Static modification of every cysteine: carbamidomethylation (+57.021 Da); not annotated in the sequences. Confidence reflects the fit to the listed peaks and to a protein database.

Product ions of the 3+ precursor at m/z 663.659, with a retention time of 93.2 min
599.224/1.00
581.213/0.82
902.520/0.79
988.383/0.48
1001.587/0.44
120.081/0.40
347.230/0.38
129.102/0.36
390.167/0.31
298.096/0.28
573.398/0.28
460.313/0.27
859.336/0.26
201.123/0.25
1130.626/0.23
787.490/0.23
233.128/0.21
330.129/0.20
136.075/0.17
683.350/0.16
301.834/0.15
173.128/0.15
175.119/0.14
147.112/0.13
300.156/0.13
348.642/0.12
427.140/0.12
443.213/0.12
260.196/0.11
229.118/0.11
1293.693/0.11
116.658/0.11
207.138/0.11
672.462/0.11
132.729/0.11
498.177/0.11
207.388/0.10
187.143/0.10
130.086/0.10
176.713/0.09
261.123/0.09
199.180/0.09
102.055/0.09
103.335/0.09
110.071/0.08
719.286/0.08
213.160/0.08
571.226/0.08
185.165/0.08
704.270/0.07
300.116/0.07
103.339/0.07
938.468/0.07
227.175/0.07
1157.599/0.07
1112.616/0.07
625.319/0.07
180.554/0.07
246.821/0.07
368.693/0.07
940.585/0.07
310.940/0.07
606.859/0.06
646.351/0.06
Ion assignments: 147.112: y1, 260.196: y2, 347.230: y3, 460.313: y4, 573.398: y5, 672.462: y6, 787.490: y7, 902.520: y8, 1001.587: y9, 1130.626: y10, 1293.693: y11, 298.096: b2, 427.140: b3, 498.177: b4, 599.224: b5, 300.116: b5²⁺, 348.642: b6²⁺, 859.336: b7, 988.383: b8, 129.102: y1-H2O, 130.086: y1-NH3, 1112.616: y10-H2O, 581.213: b5-H2O, 571.226: a5, 173.128: internal IS-CO, 185.165: internal VI-CO, 199.180: internal II-CO, 201.123: internal IS, 213.160: internal VI, 227.175: internal II, 229.118: internal EV, 233.128: internal PY-CO, 261.123: internal PY, 330.129: internal VDD, 390.167: internal PYE, 443.213: internal DDVI, 719.286: internal PYEVDD, 102.055: immonium E, 110.071: immonium H, 136.075: immonium Y
Ranked matches:
  HCEATPYEVDDVIISLK (confident, 99%)
Modifications: only the fixed ones
Intensity explained: 78%
Bond coverage: 15 of 16
Protein match: Apolipophorin (2, A0A2B4RUI0)
Organism: Stylophora pistillata
Precursor neutral mass: 1987.955 Da
Stretches of unproven order: H1-C2

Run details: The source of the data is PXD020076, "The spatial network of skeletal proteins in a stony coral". The sample material stems from Stylophora pistillata. The protein sample was treated with trypsin for digestion. Spectra from Q Exactive HF.